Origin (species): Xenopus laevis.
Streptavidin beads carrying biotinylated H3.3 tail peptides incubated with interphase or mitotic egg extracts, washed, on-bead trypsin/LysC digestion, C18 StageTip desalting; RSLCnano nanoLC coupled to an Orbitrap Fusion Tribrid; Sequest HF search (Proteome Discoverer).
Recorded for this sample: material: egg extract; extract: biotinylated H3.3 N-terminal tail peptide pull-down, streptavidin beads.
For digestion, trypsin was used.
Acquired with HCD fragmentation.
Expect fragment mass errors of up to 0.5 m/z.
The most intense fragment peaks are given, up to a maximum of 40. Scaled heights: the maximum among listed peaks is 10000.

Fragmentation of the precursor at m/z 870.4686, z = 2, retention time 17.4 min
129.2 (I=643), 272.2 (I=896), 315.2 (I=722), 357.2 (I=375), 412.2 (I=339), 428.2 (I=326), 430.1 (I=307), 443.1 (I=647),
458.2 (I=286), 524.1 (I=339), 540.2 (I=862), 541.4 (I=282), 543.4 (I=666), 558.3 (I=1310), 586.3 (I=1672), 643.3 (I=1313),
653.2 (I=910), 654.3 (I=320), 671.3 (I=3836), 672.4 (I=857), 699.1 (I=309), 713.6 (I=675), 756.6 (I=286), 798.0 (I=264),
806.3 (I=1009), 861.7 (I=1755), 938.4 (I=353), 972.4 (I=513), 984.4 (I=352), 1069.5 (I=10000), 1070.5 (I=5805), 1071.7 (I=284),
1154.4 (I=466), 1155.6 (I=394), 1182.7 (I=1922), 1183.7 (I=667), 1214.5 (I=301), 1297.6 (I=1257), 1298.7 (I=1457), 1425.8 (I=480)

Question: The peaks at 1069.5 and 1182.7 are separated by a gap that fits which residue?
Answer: The spacing of 113.2 matches leucine or isoleucine (L/I), whose residue mass is 113.1.

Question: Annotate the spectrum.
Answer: y(2) +PR = 272.2, y(5) +NTV = 586.3, y(8)²⁺ +LTD = 458.2, y(9) +G = 972.4, y(10) +P = 1069.5, y(11) +I = 1182.7, y(12) +D = 1297.6, y(13) +K = 1425.8, y(13)²⁺ = 713.6, y(15)²⁺ +GE = 806.3, b(3) +KGE = 315.2, b(4) +K = 443.1, b(5) +D = 558.3, b(6) +I = 671.3, b(9) +PGL = 938.4, b(11) +TD = 1154.4, b(5)-H2O = 540.2, b(6)-H2O = 653.2, a(6) = 643.3, precursor-H2O²⁺ = 861.7, b(5)-H2O+i = 541.4, b(6)+i = 672.4, y(10)+i = 1070.5, b(11)+i = 1155.6, y(11)+i = 1183.7

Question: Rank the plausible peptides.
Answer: KGEKDIPGLTDNTVPR
Match confidence: 0.99